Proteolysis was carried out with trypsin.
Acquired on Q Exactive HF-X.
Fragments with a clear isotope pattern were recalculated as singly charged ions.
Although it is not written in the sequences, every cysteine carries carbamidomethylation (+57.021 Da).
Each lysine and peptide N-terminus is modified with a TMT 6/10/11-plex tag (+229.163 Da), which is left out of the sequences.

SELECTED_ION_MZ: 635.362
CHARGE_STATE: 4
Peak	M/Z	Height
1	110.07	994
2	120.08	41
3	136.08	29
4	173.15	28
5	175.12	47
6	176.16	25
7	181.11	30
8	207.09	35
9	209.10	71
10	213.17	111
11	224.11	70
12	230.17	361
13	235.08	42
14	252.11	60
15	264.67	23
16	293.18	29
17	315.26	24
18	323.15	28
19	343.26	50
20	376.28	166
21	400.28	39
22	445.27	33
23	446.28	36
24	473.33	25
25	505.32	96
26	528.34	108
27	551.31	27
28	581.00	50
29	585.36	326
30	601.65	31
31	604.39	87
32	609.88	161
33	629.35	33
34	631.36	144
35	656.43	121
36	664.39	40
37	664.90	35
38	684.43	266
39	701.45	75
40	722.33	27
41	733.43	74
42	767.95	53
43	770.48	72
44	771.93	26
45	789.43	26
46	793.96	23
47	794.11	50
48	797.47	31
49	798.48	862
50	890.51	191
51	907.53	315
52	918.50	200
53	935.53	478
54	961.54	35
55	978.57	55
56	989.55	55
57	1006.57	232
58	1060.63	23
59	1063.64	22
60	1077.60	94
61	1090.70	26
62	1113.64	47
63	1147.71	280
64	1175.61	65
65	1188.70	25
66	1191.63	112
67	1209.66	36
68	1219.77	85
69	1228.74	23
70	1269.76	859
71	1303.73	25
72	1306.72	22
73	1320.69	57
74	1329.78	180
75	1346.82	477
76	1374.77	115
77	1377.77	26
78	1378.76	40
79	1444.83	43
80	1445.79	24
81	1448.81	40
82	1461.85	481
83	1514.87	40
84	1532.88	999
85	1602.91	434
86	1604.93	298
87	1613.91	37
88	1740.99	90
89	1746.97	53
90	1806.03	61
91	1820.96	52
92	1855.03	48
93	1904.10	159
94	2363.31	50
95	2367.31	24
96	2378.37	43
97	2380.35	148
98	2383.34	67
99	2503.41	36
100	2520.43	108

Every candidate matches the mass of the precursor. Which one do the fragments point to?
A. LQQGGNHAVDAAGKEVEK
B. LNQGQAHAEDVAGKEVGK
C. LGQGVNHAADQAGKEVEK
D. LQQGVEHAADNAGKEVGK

Choice C, LGQGVNHAADQAGKEVEK.

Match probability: 99%
Labelled peaks: 1532.88 -> y10+ | 110.07 -> Imm-H | 798.48 -> b6+ | 1461.85 -> y9+ | 935.53 -> b7+ | 1346.82 -> y8+ | 230.17 -> intact tag | 585.36 -> b4+ | 1147.71 -> y6+ | 684.43 -> b5+ | 1006.57 -> b8+ | 918.50 -> b7-NH3+ | 1329.78 -> y8-NH3+ | 376.28 -> y1+ | 609.88 -> y7++ | 656.43 -> a5+ | 528.34 -> b3+ | 505.32 -> y2+ | 1077.60 -> b9+ | 1740.99 -> y12+ | 604.39 -> y3+ | 733.43 -> y4+ | 770.48 -> a6+ | 209.10 -> int HA | 224.11 -> int NH-CO | 1175.61 -> b10-NH3+ | 1806.03 -> b14+ | 252.11 -> int NH | 1320.69 -> b11+ | 978.57 -> a8+ | 989.55 -> b8-NH3+ | 581.00 -> y12+++ | 343.26 -> b1+ | 1855.03 -> y13+ | 1444.83 -> y9-NH3+ | 1514.87 -> y10-H2O+ | 400.28 -> b2+ | 664.90 -> y8-H2O++ | 181.11 -> int HA-CO | 1090.70 -> y5+ | 315.26 -> a1+ | 793.96 -> y11-NH3++